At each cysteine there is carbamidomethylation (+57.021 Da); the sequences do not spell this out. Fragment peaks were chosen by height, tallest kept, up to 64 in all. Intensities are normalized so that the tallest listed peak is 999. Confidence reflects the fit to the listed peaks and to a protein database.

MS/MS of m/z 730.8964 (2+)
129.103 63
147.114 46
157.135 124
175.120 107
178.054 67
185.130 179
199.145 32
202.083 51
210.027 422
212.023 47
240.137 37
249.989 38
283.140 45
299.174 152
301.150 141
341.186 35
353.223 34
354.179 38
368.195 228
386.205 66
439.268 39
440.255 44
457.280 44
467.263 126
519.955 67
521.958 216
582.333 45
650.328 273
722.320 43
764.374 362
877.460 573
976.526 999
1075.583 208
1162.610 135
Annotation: y1 +R (175.120) | y6 (650.328) | y7 +N (764.374) | y8 +I (877.460) | y9 +V (976.526) | y10 +V (1075.583) | b2 +AL (185.130) | b3 +N (299.174) | b4 +S (386.205) | b4-H2O (368.195) | b5-H2O (467.263) | a2 (157.135) | int VV (199.145) | int NS (202.083)
Peptide: ALNSVVINPYASGR, probability 99%
Modifications: none
Elemental formula: C64H105N19O20
Monoisotopic mass: 1459.7783 Da
Precursor error: -0.1 ppm
Backbone bonds with an ion: 8 of 13
Neutral mass: 1459.778 Da

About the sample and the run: Enzyme: trypsin. Instrument = Q Exactive.